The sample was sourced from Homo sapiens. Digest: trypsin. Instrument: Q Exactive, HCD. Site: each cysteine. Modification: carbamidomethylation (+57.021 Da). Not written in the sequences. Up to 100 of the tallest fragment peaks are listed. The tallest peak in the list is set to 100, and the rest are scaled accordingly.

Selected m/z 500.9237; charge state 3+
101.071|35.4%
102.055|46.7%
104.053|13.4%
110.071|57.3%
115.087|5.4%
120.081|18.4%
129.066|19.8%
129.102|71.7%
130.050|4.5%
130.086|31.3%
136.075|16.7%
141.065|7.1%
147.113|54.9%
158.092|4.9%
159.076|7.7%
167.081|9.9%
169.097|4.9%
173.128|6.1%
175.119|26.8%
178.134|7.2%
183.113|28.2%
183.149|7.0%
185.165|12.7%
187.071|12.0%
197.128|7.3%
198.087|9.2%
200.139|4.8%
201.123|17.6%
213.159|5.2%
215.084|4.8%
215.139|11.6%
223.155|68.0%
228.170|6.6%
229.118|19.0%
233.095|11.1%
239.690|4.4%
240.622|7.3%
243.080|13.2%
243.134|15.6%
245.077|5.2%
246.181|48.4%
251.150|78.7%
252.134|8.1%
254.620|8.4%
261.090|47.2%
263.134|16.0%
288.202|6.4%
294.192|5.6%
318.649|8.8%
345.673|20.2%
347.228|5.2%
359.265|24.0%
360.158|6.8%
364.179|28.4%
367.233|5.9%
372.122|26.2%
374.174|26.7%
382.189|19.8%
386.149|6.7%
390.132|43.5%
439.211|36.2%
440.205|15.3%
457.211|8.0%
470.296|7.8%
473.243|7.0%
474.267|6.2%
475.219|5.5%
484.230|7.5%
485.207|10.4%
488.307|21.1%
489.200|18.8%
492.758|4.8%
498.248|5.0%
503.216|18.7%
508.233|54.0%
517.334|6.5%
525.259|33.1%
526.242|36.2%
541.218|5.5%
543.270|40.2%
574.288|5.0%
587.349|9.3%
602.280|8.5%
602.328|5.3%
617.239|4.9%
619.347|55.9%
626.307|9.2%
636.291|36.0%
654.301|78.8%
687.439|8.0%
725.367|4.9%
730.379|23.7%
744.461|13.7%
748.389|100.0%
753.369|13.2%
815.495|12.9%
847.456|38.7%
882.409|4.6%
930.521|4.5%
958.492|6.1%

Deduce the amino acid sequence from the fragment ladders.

With m/z 500.9237 and charge 3+, the precursor has a neutral mass of 1499.749 Da.

Series: y; read from: C-terminus; start: water plus a proton (19.018):
y1 147.113: +128.095 = K
y2 246.181: +99.068 = V
y3 359.265: +113.084 = L/I
y4 488.307: +129.042 = E
y5 619.347: +131.040 = M
y6 748.389: +129.042 = E
y7 847.456: +99.067 = V
The gap from the last y ion to the whole peptide (MH+) is 653.30, which corresponds to residues not identified by this step

b ions in order from the N-terminus, measured from a proton (1.007):
b2 251.150: +250.143 = a gap (could be H + L/I, in either order)
b3 382.189: +131.039 = M
b4 439.211: +57.022 = G
b5 526.242: +87.031 = S
b6 654.301: +128.059 = Q
b7 753.369: +99.068 = V
b8 882.409: +129.040 = E

Reading, N- to C-terminus: <250.143>MGSQVEMELVK (unresolved stretches are given as masses). L stands for leucine or isoleucine, which have the same mass.

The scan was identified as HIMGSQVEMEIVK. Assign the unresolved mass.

HI weighs 250.143, for the gap of 250.143.
The peptide's calculated mass is 1499.748 Da.

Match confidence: 0.99
Fragment assignments: 748.389: y6 | 654.301: b6 | 251.150: b2 | 129.102: y1-H2O | 223.155: a2 | 110.071: H immonium | 619.347: y5 | 147.113: y1 | 508.233: b5-H2O | 246.181: y2 | 261.090: int EM | 102.055: E immonium | 390.132: int EME | 847.456: y7 | 439.211: b4 | 526.242: b5 | 636.291: b6-H2O | 101.071: Q immonium | 130.086: y1-NH3 | 364.179: b3-H2O | 374.174: int MEI | 372.122: int EME-H2O | 359.265: y3 | 730.379: y6-H2O | 488.307: y4 | 382.189: b3 | 229.118: int VE | 489.200: int VEME | 503.216: int EMEI | 201.123: int VE-CO | 243.134: int EI | 104.053: M immonium | 243.080: int EM-H2O | 753.369: b7 | 185.165: int IV-CO | 215.139: int EI-CO | 233.095: int EM-CO | 626.307: a6 | 318.649: b6-H2O(2+) | 254.620: b5-H2O(2+) | 470.296: y4-H2O | 473.243: int MEIV | 360.158: int VEM | 228.170: y2-H2O | 958.492: y8-NH3 | 213.159: int IV | 498.248: a5 | 882.409: b8